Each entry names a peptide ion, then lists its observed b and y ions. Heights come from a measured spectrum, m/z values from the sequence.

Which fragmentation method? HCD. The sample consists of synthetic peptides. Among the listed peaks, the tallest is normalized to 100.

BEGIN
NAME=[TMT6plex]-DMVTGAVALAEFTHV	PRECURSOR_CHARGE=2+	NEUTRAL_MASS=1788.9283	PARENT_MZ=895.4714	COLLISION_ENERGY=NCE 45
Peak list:
255.145  48 [y2+]
345.197  49 [b1+]
356.193  5 [y3+]
476.238  40 [b2+]
575.306  33 [b3+]
676.354  13 [b4+]
733.375  56 [b5+]
804.412  100 [b6+]
903.481  32 [b7+]
974.518  43 [b8+]
1087.602  6 [b9+]
END

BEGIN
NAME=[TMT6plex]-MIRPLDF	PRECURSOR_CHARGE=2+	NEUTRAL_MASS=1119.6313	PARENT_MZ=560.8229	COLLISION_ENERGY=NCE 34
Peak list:
166.086  4 [y1+]
281.113  8 [y2+]
361.211  8 [b1+]
420.770  8 [b5++]
474.295  8 [b2+]
478.283  100 [b6++]
491.250  8 [y4+]
760.435  4 [y6+]
END

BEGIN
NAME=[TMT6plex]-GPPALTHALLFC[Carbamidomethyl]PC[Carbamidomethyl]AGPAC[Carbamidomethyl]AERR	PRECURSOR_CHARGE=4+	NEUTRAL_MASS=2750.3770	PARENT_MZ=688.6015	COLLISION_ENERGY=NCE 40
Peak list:
166.114  8 [y2++]
175.119  51 [y1+]
266.154  3 [y4++]
287.192  23 [b1+]
331.220  16 [y2+]
384.244  18 [b2+]
430.214  4 [y7++]
452.266  53 [b7++]
458.725  6 [y8++]
487.785  57 [b8++]
494.243  6 [y9++]
531.300  4 [y4+]
544.327  40 [b9++]
552.334  95 [b4+]
574.258  3 [y10++]
600.869  17 [b10++]
622.785  32 [y11++]
665.418  72 [b5+]
674.403  8 [b11++]
702.800  22 [y12++]
754.418  10 [b12++]
766.466  100 [b6+]
776.334  33 [y13++]
832.876  41 [y14++]
859.420  8 [y7+]
889.418  55 [y15++]
903.525  8 [b7+]
916.442  7 [y8+]
924.937  52 [y16++]
993.466  9 [y17++]
1244.562  7 [y11+]
END

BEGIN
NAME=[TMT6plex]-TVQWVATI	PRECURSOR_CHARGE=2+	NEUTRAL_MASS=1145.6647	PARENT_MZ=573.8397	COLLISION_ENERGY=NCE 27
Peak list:
132.102  9 [y1+]
233.150  89 [y2+]
304.187  13 [y3+]
430.286  5 [b2+]
558.345  48 [b3+]
744.424  100 [b4+]
843.493  82 [b5+]
914.530  82 [b6+]
1015.577  8 [b7+]
END

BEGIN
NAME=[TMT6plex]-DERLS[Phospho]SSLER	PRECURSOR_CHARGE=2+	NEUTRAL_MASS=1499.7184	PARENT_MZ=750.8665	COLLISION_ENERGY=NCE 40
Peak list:
175.119  100 [y1+]
304.162  7 [y2+]
345.197  44 [b1+]
417.246  4 [y3+]
474.240  10 [b2+]
504.278  8 [y4+]
514.250  2 [y8++]
591.310  15 [y5+]
630.341  8 [b3+]
END

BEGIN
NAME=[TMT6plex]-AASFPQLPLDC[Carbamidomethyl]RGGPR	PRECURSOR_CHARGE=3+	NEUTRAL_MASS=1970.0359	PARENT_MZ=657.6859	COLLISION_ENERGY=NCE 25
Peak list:
175.119  6 [y1+]
301.207  5 [b1+]
351.677  100 [y6++]
372.244  3 [b2+]
386.215  3 [y4+]
459.276  3 [b3+]
514.259  10 [y9++]
570.801  3 [y10++]
606.345  23 [b4+]
683.356  7 [y12++]
793.422  6 [b12++]
800.407  5 [y14++]
831.456  18 [b6+]
835.925  9 [y15++]
850.443  5 [b14++]
898.969  8 [b15++]
944.540  13 [b7+]
1027.510  7 [y9+]
1140.594  3 [y10+]
1269.704  36 [b10+]
END

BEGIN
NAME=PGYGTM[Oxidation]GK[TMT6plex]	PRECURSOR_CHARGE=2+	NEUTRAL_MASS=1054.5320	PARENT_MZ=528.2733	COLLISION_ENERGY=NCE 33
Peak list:
155.081  61 [b2+]
318.145  40 [b3+]
341.194  21 [y4++]
369.704  15 [y5++]
375.166  25 [b4+]
376.276  18 [y1+]
433.297  100 [y2+]
451.236  44 [y6++]
476.214  10 [b5+]
479.747  14 [y7++]
580.333  40 [y3+]
681.380  25 [y4+]
738.402  52 [y5+]
901.465  8 [y6+]
958.487  15 [y7+]
END

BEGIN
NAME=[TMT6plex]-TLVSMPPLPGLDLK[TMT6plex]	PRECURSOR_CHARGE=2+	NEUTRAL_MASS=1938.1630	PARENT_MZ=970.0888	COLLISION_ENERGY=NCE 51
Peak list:
331.218  100 [b1+]
376.276  21 [y1+]
444.302  84 [b2+]
489.360  25 [y2+]
543.370  49 [b3+]
604.387  6 [y3+]
630.402  34 [b4+]
717.471  2 [y4+]
761.443  3 [b5+]
774.492  3 [y5+]
871.545  8 [y6+]
END

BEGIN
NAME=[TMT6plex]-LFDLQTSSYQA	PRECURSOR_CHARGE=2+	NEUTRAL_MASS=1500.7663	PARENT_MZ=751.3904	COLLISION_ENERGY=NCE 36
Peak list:
218.114  12 [y2+]
343.254  13 [b1+]
490.323  9 [b2+]
605.350  100 [b3+]
718.434  67 [b4+]
846.492  66 [b5+]
947.540  19 [b6+]
1034.572  18 [b7+]
1121.604  16 [b8+]
END

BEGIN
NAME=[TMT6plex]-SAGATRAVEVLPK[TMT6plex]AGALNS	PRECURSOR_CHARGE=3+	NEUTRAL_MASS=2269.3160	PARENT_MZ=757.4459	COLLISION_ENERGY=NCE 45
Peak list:
106.050  3 [y1+]
220.093  15 [y2+]
317.202  44 [b1+]
387.227  39 [b6++]
388.239  31 [b2+]
422.746  9 [b7++]
445.261  40 [b3+]
472.280  11 [b8++]
516.298  75 [b4+]
536.801  100 [b9++]
586.335  45 [b10++]
617.346  28 [b5+]
642.877  41 [b11++]
691.404  7 [b12++]
773.447  6 [b6+]
844.484  2 [b7+]
878.020  6 [y15++]
943.552  3 [b8+]
986.583  25 [y8+]
1072.595  26 [b9+]
1171.663  13 [b10+]
1284.747  9 [b11+]
END